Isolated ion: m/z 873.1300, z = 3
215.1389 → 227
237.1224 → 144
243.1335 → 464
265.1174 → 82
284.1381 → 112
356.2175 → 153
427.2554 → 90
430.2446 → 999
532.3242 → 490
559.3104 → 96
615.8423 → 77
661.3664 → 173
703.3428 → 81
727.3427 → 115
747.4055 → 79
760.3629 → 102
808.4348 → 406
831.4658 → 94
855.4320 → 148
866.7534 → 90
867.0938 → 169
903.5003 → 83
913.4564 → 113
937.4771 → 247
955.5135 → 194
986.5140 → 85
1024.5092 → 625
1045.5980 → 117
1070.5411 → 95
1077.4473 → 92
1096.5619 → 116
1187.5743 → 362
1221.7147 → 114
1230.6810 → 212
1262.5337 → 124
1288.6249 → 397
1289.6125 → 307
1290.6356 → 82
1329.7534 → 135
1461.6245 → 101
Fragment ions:
mz,ion
532.3242,y4
661.3664,y5
808.4348,y6
937.4771,y7
1024.5092,y8
1187.5743,y9
1288.6249,y10
243.1335,b2
356.2175,b3
427.2554,b4
831.4658,b8
1045.5980,b10
1230.6810,b13
615.8423,b13^2
1329.7534,b14
215.1389,a2
237.1224,internal TY-CO
265.1174,internal TY
Peptide matches: {"IEIAPGHITIGAGVTYSEFEPFLR": "99%"}
Mods: none | Mass error: +3.6 ppm | Order not fixed by the main ion series: I1-E2, P5-I8, T9-I10, G11-G13, P21-R24

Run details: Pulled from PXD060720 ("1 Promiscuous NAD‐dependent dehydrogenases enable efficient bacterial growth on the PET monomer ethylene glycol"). Sampled organism(s): Paracoccus denitrificans SD1. Digestion of the proteins employed trypsin. Fragmentation by HCD; spectra measured on Orbitrap Exploris 480.